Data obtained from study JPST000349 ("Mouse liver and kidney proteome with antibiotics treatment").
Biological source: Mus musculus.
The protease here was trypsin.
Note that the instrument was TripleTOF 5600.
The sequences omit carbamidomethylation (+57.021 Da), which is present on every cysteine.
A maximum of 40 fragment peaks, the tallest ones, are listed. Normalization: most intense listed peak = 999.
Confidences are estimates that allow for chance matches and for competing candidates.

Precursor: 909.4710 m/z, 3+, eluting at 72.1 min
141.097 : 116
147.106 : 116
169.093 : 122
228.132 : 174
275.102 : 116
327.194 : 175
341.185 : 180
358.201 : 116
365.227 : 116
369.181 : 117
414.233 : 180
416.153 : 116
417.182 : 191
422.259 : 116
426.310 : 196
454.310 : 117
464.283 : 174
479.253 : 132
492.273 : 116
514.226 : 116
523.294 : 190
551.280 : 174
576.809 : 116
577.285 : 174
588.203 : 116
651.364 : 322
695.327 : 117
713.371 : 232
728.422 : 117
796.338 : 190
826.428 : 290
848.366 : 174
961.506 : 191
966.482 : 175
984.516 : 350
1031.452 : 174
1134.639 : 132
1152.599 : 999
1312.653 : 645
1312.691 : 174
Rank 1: INILINCAAGNFLCPASALSFNAFK 90%
Modifications: only the fixed ones | Formula: C123H192N32O34S2 | Theoretical neutral mass: 2725.3720 Da | Precursor mass error: +7.0 ppm | Cleavages seen: 7 of 24 | Source protein: Peroxisomal 2,4-dienoyl-CoA reductase [(3E)-enoyl-CoA-producing] (Decr2, Q9WV68) | Taxon: Mus musculus
Interpreted peaks: y11 1152.60, y12 1312.65, y9 984.52, y6 713.37, a4 426.31, b2 228.13, y4 479.25, b4 454.31, y11++ 576.81